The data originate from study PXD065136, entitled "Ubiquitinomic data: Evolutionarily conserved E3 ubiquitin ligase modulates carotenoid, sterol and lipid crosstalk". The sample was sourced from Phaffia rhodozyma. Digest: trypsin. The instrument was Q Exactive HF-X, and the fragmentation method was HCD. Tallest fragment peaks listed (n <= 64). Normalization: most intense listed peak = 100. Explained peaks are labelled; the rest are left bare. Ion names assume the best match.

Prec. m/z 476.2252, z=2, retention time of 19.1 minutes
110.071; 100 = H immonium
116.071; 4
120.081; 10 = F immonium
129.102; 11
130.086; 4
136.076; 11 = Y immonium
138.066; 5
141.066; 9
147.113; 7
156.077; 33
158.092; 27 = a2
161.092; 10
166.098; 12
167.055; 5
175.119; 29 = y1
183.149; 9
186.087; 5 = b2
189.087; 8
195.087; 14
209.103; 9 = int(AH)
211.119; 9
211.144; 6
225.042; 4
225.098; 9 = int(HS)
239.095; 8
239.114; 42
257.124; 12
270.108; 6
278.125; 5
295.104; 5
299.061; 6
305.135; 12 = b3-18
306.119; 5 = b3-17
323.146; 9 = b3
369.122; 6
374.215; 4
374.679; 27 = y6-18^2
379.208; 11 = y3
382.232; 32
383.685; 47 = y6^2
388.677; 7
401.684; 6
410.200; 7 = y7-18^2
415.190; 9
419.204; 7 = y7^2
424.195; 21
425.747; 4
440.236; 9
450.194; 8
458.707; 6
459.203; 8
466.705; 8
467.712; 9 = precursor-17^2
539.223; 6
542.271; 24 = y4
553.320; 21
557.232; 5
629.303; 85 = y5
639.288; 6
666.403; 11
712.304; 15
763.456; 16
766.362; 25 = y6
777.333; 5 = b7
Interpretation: NAHSYGFR
Estimated confidence: very high, 99%
Not ruled out: none found
Mods: none
Molecular formula: C42H58N14O12
Share of listed intensity explained: 51%
Backbone bonds with an ion: 6 of 7
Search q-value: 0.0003
Protein's organism: Phaffia rhodozyma